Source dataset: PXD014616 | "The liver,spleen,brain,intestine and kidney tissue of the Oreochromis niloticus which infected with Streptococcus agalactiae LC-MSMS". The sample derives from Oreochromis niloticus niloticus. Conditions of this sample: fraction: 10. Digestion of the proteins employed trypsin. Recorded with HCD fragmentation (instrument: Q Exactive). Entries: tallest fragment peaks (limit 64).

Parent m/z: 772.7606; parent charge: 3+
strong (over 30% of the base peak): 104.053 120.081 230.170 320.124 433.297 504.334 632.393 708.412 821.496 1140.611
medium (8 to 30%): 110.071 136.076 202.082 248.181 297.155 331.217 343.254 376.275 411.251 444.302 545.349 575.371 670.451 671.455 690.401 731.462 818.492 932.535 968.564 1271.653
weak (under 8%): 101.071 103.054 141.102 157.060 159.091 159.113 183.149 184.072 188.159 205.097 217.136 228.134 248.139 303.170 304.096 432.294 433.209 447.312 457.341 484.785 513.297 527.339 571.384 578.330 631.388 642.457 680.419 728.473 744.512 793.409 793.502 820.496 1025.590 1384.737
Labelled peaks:
376.275: y(1)
433.297: y(2)
504.334: y(3)
575.371: y(4)
632.393: y(5)
731.462: y(6)
818.492: y(7)
932.535: y(8)
331.217: b(1)
444.302: b(2)
545.349: b(3)
708.412: b(4)
821.496: b(5)
968.564: b(6)
1025.590: b(7)
1140.611: b(8)
1271.653: b(9)
1384.737: b(10)
527.339: b(3)-18
690.401: b(4)-18
680.419: a(4)
793.502: a(5)
184.072: NS-18 internal
202.082: NS internal
205.097: FG internal
228.134: LN internal
304.096: GDM internal
320.124: FGD internal
433.209: IFGD internal
104.053: imm. M
120.081: imm. F
136.076: imm. Y
230.170: whole tag
Best hit: (tmt)-TLTYIFGDMLNSVGAAGK(tmt) (confidence 99%)
Molecular formula: C99[13C]8H172N22[15N]2O30S; Error: -0.1 ppm; Protein match: Transporter associated with antigen processing, subunit type a (tap2a, I3KVU8); Order not fixed by the main ion series: none